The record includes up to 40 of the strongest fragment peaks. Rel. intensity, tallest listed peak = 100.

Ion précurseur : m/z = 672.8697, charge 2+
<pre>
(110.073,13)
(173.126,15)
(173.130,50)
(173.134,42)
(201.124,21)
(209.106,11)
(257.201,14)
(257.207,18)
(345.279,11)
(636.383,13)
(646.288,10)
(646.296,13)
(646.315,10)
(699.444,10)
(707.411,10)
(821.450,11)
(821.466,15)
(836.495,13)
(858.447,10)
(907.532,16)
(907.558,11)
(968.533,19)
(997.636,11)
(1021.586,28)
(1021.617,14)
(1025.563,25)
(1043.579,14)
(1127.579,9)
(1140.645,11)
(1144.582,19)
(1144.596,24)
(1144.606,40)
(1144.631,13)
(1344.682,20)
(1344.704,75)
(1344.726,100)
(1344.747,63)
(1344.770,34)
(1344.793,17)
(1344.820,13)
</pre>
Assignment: TVTGKLVHANFGT (prob. 99%)
PTMs: none | Elemental formula: C60H97N17O18 | Share of listed intensity explained: 43% | From protein: Transferrin receptor protein 1 (TFRC, P02786) | Organism: Homo sapiens | Precursor neutral mass: 1343.725 Da | Order not fixed by the main ion series: T1-V2, G4-K5, L6-V7, F11-T13
Peak labels:
- y6, 646.296
- y8, 858.447
- y10, 1043.579
- y11, 1144.606
- b2, 201.124
- b7, 699.444
- b8, 836.495
- b9, 907.532
- b10, 1021.586
- y9-H2O, 968.533
- y10-H2O, 1025.563
- y11-NH3, 1127.579
- a2, 173.130
- precursor, 1344.726
- immonium H, 110.073

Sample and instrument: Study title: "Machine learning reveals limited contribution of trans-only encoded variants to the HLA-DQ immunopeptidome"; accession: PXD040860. Organism of origin: Homo sapiens. Enzyme: none (no digestion step). The experiment used TripleTOF 5600 as its mass spectrometer.